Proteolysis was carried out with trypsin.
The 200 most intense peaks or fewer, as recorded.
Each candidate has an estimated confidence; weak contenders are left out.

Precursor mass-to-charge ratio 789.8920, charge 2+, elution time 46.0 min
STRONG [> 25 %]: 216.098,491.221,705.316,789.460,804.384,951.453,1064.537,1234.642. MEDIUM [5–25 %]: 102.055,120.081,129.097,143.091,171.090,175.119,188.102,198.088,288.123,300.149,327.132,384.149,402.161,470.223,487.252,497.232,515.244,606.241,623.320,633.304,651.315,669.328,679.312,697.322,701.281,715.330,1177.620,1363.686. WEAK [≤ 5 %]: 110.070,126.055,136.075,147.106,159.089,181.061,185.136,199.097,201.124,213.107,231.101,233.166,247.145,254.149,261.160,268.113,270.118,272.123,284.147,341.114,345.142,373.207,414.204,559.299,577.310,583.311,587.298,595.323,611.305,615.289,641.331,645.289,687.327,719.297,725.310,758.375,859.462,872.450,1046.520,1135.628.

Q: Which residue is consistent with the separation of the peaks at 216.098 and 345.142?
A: The gap comes to 129.044. The residue that fits is glutamate (E), residue mass 129.043.

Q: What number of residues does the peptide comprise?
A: It has 14 residues.

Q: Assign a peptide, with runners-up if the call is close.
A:
* NTEGIIFVVDSNDR - near certain

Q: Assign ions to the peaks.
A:
E immonium 102.06
F immonium 120.08
y1+ 175.12
a2+ 188.10
b2-H2O+ 198.09
b2+ 216.10
IF-CO internal 233.17
FV internal 247.15
IF internal 261.16
b3-H2O+ 327.13
b3+ 345.14
b4-H2O+ 384.15
b4+ 402.16
a5+ 487.25
y4+ 491.22
b5-H2O+ 497.23
b5+ 515.24
y5+ 606.24
b6-NH3+ 611.31
y6+ 705.32
b7-NH3+ 758.38
y7+ 804.38
y8+ 951.45
y9-H2O+ 1046.52
y9+ 1064.54
y10+ 1177.62
y11+ 1234.64
y12+ 1363.69

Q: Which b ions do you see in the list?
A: b2, b3, b4 and b5.